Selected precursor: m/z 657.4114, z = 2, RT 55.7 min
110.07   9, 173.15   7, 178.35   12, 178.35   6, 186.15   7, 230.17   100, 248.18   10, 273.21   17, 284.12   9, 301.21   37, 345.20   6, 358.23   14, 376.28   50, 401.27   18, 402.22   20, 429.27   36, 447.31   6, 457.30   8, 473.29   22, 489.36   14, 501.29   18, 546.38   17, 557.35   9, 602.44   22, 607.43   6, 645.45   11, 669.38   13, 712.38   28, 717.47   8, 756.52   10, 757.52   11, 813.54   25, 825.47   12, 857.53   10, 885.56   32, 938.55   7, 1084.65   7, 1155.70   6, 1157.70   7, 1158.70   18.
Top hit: (+229.16)-AQAPDILK(+229.16)
Est. probability: 0.98
Mods: a TMT 6/10/11-plex tag on the N-terminus and a TMT 6/10/11-plex tag on K8; Calculated monoisotopic mass: 1312.8120 Da; Precursor mass error: -2.9 ppm; Share of listed intensity explained: 57%; Cleavages seen: 6 of 7; Observed mass: 1312.808 Da
Fragment annotation:
230.17 whole tag
273.21 a1
284.12 int(APD)
301.21 b1
376.28 y1
401.27 a2
429.27 b2
489.36 y2
602.44 y3
712.38 b5
717.47 y4
825.47 b6
885.56 y6
938.55 b7

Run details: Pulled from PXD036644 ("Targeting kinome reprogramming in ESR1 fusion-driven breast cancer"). Species in the dataset: Homo sapiens and Mus musculus. Sample conditions: material: patient-derived xenograft tumor; clinical group: ER-positive breast cancer; fraction: 04. Digestion of the proteins employed trypsin. Instrument used: LTQ Orbitrap. Fragmentation used: HCD.